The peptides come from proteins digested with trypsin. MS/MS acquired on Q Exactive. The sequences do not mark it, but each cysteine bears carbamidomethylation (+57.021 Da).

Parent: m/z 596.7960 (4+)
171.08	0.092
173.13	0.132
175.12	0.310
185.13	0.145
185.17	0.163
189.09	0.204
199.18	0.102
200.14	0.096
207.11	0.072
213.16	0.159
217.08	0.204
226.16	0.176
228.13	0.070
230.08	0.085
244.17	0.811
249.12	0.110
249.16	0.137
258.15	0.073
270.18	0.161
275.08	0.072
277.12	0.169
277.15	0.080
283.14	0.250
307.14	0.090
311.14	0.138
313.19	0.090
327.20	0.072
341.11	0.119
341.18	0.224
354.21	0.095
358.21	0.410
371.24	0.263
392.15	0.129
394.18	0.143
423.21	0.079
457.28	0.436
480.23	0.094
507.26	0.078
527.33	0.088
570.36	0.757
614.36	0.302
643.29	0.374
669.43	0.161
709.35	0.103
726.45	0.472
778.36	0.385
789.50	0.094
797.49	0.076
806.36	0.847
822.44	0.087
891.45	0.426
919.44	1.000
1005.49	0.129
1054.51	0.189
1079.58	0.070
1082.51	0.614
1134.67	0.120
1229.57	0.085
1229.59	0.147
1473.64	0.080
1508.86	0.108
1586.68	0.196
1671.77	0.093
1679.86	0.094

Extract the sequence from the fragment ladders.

Precursor m/z = 596.7960, charge = 4+, neutral mass = 2383.155 Da.

y-ion series, C-terminus onward, starting at 19.018 (water plus a proton):
y2 244.17: +225.15 = a gap that could be K + P
y3 358.21: +114.04 = N
y4 457.28: +99.07 = V
y5 570.36: +113.08 = L/I
y6 669.43: +99.07 = V
y7 726.45: +57.02 = G
y8 797.49: +71.04 = A
Whole peptide (MH+) minus the last y ion: 1586.67 = a stretch that the mass alone does not identify

From the N-terminus, the b series, with one proton (1.007) as its origin:
b? 423.21: +422.20 = a stretch that the mass alone does not identify
b? 480.23: +57.02 = G
b? 643.29: +163.06 = Y
b? 806.36: +163.07 = Y
b? 919.44: +113.08 = L/I
b? 1082.51: +163.07 = Y
b? 1229.57: +147.06 = F
b? 1473.64: +244.07 = a gap that could be D + E, or M(+15.99) + P

Across the two ladders, b 1473.64 to the complement of y 797.49: 114.04 = N

That gives <422.20>GYYLYF<244.07>NAGVLVN<225.15>; these steps do not settle the rest. L stands for leucine or isoleucine, which have the same mass.

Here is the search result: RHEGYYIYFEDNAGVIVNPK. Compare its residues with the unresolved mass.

- RHE: calculated 422.203, observed 422.20
- ED: calculated 244.070, observed 244.07
- PK: calculated 225.148, observed 225.15
Whole peptide: calculated 2383.160 Da, measured 2383.155.

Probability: 99%
Peak labels: 244.17 [y2], 358.21 [y3], 457.28 [y4], 570.36 [y5], 669.43 [y6], 726.45 [y7], 797.49 [y8], 423.21 [b3], 480.23 [b4], 643.29 [b5], 806.36 [b6], 919.44 [b7], 1082.51 [b8], 1229.57 [b9], 1473.64 [b11], 226.16 [y2-H2O], 341.18 [y3-NH3], 778.36 [a6], 891.45 [a7], 1054.51 [a8], 185.17 [int VI-CO], 213.16 [int VI], 228.13 [int AGV], 230.08 [int DN], 249.12 [int FE-CO], 249.16 [int YI-CO], 270.18 [int GVI], 277.12 [int FE], 277.15 [int YI], 283.14 [int YF-CO], 311.14 [int YF], 327.20 [int IVN], 392.15 [int FED]